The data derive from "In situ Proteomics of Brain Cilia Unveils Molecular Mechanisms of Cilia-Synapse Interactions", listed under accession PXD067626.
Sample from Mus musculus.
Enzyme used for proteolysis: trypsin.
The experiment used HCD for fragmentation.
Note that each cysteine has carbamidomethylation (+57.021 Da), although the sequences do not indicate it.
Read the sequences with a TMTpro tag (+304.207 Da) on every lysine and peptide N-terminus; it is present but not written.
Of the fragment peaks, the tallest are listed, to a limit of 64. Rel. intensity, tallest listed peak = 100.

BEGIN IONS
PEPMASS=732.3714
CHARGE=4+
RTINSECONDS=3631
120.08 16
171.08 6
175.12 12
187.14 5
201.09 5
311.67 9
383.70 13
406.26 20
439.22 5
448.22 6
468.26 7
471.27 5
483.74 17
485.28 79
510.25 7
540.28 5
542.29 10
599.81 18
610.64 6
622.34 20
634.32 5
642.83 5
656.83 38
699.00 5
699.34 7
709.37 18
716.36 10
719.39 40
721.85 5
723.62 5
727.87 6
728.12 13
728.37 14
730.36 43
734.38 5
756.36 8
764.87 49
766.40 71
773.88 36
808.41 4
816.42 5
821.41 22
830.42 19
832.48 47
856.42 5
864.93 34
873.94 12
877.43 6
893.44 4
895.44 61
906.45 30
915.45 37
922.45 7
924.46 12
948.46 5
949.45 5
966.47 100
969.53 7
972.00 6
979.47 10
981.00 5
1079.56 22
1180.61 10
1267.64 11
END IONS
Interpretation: TPSELHNDNFSLSTIAEGSHPNVR (prob. 99%)
Theoretical neutral mass: 2925.4542 Da | Explained intensity: 91% | Bond coverage: 19 of 23 | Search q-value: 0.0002 | Neutral mass: 2925.456 Da | Residues the ladder does not order: P2-E4, P21-V23
Identified fragments: y9 at 966.47 | y4 at 485.28 | y7 at 766.40 | y8 at 895.44 | b11-H2O(2+) at 764.87 | b5 at 832.48 | b10(2+) at 730.36 | b4 at 719.39 | b9(2+) at 656.83 | b14-H2O(2+) at 915.45 | b11(2+) at 773.88 | y16(2+) at 864.93 | b12-H2O(2+) at 821.41 | y10 at 1079.56 | b1 at 406.26 | y5 at 622.34 | b12(2+) at 830.42 | b8(2+) at 599.81 | y6 at 709.37 | y9(2+) at 483.74 | imm(F) at 120.08 | parent-NH3(4+) M+1 at 728.37 | parent-NH3(4+) at 728.12 | y7(2+) at 383.70 | b14(2+) at 924.46 | y1 at 175.12 | b13(2+) at 873.94 | y12 at 1267.64 | y11 at 1180.61 | b7(2+) at 542.29 | y18(2+) at 979.47 | y5(2+) at 311.67 | y19(3+) M+1 at 699.34 | y4-NH3 at 468.26 | b6 at 969.53 | y17(2+) at 922.45 | parent-H2O(4+) at 727.87 | y8(2+) at 448.22 | b15-H2O(2+) at 972.00 | y8-H2O at 877.43 | y8-H2O(2+) at 439.22 | y10(2+) at 540.28 | y12(2+) at 634.32 | b10-NH3(2+) at 721.85 | y9-H2O at 948.46 | y14(2+) at 734.38 | y19(3+) at 699.00 | y9-NH3 at 949.45 | y16-NH3(2+) at 856.42 | int(AE) at 201.09 | b15(2+) at 981.00